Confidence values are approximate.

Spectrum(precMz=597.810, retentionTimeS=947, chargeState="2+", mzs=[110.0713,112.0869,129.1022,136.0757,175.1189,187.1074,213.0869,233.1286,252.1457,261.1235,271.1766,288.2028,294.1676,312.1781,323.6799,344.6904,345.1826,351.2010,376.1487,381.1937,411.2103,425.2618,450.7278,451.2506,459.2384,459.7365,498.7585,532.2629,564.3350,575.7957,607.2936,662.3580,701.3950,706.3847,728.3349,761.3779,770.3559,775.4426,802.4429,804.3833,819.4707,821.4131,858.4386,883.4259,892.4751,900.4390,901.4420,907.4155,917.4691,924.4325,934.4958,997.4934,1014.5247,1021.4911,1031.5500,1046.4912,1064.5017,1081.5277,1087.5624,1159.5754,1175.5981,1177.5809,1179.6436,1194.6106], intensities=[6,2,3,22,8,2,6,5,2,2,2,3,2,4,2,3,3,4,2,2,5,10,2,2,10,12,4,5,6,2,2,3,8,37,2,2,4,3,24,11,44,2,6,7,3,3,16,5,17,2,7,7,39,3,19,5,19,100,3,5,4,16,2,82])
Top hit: YPDTHRHRL (confidence 99%)
Modifications: none | Stretches of unproven order: T4-R6
Fragment matches: 110.0713: imm(H), 112.0869: imm(R-17), 136.0757: imm(Y), 233.1286: a2, 261.1235: b2, 271.1766: y2-17, 288.2028: y2, 351.2010: y5-17^2, 376.1487: b3, 425.2618: y3, 459.2384: y7-17^2, 532.2629: b8^2, 564.3350: y4-17, 607.2936: int PDTHR, 701.3950: y5-17, 770.3559: b6, 802.4429: y6-17, 819.4707: y6, 907.4155: b7, 917.4691: y7-17, 934.4958: y7, 1014.5247: y8-17, 1031.5500: y8, 1046.4912: b8-17, 1194.6106: p

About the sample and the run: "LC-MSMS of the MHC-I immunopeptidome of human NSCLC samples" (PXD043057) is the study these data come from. This sample is of Homo sapiens origin. The peptides went into the measurement without being digested by a protease. What were the spectra measured on? orbitrap.